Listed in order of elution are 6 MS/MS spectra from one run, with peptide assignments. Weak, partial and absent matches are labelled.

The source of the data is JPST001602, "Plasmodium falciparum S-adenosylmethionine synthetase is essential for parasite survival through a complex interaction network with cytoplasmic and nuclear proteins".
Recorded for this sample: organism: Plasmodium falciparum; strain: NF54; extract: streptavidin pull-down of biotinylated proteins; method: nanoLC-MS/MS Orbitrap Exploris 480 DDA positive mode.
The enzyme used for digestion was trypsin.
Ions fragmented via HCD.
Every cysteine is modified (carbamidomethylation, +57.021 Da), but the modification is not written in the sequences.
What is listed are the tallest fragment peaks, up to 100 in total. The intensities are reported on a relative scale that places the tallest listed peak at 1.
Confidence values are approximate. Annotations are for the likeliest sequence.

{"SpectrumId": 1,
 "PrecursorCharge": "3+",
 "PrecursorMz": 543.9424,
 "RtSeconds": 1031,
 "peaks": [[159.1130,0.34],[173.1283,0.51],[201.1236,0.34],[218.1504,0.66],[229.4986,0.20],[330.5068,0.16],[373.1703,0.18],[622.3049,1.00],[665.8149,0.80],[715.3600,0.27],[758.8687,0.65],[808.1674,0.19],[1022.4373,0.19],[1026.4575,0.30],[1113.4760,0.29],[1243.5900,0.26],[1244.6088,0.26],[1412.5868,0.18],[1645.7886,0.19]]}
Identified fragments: 218.1504 = y2, 1243.5900 = y11, 622.3049 = y11++, 665.8149 = y12++, 715.3600 = y13++, 758.8687 = y14++, 201.1236 = b2, 173.1283 = a2
What it could be:
  ISVSPENSRPETDAK (confidence 90%)
Intensity explained: 65%

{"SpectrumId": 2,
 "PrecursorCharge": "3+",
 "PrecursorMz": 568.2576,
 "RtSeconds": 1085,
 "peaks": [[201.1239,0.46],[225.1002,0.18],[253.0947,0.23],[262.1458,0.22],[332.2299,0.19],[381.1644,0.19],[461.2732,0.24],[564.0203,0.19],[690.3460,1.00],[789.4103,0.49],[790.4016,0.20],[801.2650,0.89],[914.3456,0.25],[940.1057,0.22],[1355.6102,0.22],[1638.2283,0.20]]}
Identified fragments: 332.2299 = y3, 461.2732 = y4, 690.3460 = y6, 789.4103 = y7, 801.2650 = b6, 914.3456 = b7, 201.1239 = a2, 225.1002 = internal-DH-CO, 253.0947 = internal-DH
What it could be:
  DLDHCCLVNDEGKK (confidence 90%)
Intensity explained: 73%

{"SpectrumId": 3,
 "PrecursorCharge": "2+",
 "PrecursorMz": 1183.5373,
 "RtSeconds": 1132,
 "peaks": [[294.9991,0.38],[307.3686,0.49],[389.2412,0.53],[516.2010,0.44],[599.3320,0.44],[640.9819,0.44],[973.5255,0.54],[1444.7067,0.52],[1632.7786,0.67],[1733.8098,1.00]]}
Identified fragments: 389.2412 = y3, 1632.7786 = y14, 1733.8098 = y15, 599.3320 = y5-NH3, 516.2010 = b5-H2O
What it could be:
  TSTEDVTTSNENNENNQVLEK (confidence 60%)

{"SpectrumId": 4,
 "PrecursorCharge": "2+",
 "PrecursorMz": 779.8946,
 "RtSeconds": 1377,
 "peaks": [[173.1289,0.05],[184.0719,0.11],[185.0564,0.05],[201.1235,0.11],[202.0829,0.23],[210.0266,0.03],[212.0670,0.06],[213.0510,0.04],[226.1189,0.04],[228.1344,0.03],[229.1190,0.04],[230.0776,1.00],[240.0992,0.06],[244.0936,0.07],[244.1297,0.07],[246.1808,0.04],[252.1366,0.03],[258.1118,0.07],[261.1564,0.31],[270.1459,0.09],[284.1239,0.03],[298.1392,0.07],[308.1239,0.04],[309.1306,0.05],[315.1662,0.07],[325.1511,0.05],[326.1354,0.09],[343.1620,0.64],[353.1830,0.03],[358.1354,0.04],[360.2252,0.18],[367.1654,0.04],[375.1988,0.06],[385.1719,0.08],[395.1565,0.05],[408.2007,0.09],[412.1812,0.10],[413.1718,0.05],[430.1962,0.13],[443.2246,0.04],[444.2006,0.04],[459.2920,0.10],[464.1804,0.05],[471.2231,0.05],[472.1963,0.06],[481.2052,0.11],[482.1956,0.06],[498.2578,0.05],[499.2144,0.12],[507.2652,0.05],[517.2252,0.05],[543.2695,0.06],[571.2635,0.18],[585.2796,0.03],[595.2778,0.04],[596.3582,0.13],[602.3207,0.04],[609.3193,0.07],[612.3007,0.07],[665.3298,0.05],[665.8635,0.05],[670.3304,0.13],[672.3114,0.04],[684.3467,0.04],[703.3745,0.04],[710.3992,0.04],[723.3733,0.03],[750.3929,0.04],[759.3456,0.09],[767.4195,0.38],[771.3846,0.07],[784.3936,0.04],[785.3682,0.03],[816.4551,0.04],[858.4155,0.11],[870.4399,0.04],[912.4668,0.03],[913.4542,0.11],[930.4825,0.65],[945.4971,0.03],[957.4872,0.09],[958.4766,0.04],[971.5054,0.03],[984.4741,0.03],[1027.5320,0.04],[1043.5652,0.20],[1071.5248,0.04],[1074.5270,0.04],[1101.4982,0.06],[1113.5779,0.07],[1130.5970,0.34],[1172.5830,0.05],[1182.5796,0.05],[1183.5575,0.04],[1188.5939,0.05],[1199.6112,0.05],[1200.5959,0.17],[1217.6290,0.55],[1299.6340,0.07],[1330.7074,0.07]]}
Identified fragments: 261.1564 = y2, 375.1988 = y3, 703.3745 = y6, 816.4551 = y7, 945.4971 = y8, 1074.5270 = y9, 1188.5939 = y10, 258.1118 = b2, 244.1297 = y2-NH3, 240.0992 = b2-H2O, 353.1830 = b3-H2O, 771.3846 = precursor-NH3++
What it could be:
  EQINEEINTLNNK (confidence 90%)
Intensity explained: 9%

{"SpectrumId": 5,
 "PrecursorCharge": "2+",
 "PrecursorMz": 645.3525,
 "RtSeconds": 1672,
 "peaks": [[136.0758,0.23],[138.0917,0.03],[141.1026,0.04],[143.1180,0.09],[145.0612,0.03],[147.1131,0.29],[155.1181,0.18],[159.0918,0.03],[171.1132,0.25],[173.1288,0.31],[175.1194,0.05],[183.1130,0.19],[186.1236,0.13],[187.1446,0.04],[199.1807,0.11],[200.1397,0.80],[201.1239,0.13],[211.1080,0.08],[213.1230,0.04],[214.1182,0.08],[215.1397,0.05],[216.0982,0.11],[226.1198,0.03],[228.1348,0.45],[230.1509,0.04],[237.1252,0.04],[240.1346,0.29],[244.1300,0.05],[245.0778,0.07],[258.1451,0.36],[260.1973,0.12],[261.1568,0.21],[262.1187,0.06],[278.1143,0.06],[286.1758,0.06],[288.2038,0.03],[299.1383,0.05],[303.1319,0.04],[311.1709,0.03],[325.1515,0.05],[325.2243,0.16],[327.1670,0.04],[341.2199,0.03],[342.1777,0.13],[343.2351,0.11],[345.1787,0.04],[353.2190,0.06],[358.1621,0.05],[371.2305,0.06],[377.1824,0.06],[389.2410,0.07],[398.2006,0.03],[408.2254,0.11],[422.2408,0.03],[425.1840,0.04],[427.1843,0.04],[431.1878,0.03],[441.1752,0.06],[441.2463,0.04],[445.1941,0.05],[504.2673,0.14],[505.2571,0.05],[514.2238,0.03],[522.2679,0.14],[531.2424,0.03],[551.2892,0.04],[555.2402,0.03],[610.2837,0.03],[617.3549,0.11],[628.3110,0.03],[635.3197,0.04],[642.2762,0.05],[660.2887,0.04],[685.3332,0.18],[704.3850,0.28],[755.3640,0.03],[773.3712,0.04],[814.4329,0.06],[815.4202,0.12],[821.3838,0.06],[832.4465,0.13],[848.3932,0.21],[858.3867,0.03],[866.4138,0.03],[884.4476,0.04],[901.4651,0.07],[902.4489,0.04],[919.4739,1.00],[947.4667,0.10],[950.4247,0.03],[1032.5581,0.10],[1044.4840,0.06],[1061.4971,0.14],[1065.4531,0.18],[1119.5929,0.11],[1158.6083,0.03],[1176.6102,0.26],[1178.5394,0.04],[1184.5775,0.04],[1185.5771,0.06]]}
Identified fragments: 147.1131 = y1, 260.1973 = y2, 389.2410 = y3, 504.2673 = y4, 617.3549 = y5, 704.3850 = y6, 832.4465 = y7, 919.4739 = y8, 1032.5581 = y9, 1119.5929 = y10, 1176.6102 = y11, 171.1132 = b2, 258.1451 = b3, 371.2305 = b4, 901.4651 = b9, 814.4329 = y7-H2O, 815.4202 = y7-NH3, 902.4489 = y8-NH3, 551.2892 = y10-H2O++, 1158.6083 = y11-H2O, 240.1346 = b3-H2O, 353.2190 = b4-H2O, 143.1180 = a2, 230.1509 = a3, 343.2351 = a4, 303.1319 = internal-SQS, 345.1787 = internal-GSIS, 358.1621 = internal-IDE, 445.1941 = internal-SIDE
What it could be:
  LGSISQSIDEIK (confidence 99%)
Intensity explained: 41%

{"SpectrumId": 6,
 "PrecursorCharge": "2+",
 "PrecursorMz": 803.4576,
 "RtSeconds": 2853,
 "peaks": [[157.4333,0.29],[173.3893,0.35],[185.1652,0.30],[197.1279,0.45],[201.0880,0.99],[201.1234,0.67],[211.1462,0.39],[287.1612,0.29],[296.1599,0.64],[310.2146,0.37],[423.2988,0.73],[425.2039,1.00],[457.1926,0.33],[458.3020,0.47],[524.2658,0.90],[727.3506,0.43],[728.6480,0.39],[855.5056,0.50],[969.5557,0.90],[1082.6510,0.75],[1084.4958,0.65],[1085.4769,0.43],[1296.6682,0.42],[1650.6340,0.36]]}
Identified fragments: 458.3020 = y4, 855.5056 = y7, 969.5557 = y8, 1082.6510 = y9, 296.1599 = b3, 425.2039 = b4, 524.2658 = b5, 197.1279 = a2, 201.0880 = internal-AE, 211.1462 = internal-PI
What it could be:
  (pyro)-QLAEVINFLHTPIK (confidence 90%)
Intensity explained: 54%